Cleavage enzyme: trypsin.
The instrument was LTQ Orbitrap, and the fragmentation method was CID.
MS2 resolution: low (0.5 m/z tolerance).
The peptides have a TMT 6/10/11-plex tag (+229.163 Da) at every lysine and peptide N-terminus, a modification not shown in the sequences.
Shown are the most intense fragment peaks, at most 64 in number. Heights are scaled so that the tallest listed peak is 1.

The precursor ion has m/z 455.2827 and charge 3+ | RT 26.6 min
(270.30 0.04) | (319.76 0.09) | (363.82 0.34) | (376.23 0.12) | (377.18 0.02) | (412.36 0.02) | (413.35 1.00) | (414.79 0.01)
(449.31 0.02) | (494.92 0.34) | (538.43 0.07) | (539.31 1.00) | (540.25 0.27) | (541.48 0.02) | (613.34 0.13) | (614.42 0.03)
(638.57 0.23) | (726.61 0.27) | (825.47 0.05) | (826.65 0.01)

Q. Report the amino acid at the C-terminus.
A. Lysine, i.e. K.

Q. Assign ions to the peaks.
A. y_1 +K = 376.23, y_2 +Y = 539.31, y_2 2+ = 270.30, y_3 +V = 638.57, y_3 2+ = 319.76, b_4 = 613.34, b_5 +I = 726.61, b_5 2+ = 363.82, b_6 +V = 825.47, b_6 2+ = 413.35, b_7 2+ +Y = 494.92, y_1 M+1 = 377.18, y_2 M+1 = 540.25, b_4 M+1 = 614.42, b_6 M+1 = 826.65

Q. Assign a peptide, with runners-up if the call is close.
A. APTNIVYK
Estimated confidence: near certain, 99%
Next best: none close

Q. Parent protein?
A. Replication protein A 32 kDa subunit (RPA2, P15927), residues 86 to 93.